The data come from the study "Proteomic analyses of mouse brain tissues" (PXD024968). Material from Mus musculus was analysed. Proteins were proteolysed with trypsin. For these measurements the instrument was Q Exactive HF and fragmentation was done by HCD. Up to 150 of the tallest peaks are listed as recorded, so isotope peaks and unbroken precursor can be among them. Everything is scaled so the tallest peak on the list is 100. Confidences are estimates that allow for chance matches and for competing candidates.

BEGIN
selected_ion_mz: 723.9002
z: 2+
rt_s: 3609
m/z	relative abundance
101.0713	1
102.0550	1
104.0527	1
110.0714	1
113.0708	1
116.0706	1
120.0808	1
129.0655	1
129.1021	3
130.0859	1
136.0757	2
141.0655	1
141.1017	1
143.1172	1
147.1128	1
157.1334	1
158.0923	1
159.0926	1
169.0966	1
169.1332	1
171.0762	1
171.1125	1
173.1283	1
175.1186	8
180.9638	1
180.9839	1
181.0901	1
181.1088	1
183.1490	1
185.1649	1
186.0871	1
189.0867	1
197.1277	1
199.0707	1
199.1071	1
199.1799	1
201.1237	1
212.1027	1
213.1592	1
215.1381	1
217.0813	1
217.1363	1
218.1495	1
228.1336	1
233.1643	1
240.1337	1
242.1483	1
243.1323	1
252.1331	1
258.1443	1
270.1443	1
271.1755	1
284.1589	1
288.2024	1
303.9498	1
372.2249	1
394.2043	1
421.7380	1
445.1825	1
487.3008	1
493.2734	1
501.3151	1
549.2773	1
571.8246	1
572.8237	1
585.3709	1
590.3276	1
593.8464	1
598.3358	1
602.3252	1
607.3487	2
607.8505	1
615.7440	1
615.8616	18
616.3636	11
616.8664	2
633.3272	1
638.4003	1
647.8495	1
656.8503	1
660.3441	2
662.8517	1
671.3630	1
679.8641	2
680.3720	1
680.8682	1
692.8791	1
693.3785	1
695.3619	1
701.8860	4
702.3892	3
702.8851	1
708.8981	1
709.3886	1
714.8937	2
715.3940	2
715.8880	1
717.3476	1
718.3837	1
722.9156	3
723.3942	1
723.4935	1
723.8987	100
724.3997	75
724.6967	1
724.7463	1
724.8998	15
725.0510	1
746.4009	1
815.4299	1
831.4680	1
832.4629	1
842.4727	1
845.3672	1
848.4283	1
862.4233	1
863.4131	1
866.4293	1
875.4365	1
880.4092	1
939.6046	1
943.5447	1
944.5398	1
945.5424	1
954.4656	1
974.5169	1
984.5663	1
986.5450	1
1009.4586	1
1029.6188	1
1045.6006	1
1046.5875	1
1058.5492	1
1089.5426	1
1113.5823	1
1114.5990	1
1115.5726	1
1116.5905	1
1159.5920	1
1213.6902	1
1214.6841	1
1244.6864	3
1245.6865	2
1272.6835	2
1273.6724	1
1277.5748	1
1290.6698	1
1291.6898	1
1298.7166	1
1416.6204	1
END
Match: no peptide assigned
Precursor neutral mass: 1445.786 Da